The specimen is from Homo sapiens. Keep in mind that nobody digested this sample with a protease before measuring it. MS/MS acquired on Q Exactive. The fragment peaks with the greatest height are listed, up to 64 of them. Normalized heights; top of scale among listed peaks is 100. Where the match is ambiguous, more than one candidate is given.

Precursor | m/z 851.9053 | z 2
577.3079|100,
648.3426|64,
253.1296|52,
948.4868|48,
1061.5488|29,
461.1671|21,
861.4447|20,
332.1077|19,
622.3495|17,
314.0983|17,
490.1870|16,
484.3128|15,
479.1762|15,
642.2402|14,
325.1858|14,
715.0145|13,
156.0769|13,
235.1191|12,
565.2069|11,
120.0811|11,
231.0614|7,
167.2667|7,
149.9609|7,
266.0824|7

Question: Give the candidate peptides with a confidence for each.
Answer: DDTFYLSNVAPQVPH, probability 99%

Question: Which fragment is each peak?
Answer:
* 156.0769 = y1 +H
* 253.1296 = y2 +P
* 577.3079 = y5 +PQV
* 648.3426 = y6 +A
* 861.4447 = y8 +NV
* 948.4868 = y9 +S
* 231.0614 = b2 +DD
* 332.1077 = b3 +T
* 479.1762 = b4 +F
* 642.2402 = b5 +Y
* 235.1191 = y2-18
* 314.0983 = b3-18
* 461.1671 = b4-18
* 325.1858 = internal PQV
* 120.0811 = immonium F

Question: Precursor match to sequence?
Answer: Error -2.2 ppm vs. calculated m/z 851.9072.

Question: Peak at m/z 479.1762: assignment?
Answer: The peak at m/z 479.1762 is b4: the first 4 residues (DDTF), charge 1+.

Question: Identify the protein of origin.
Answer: Endonuclease G, mitochondrial (ENDOG, Q14249), residues 156 to 170.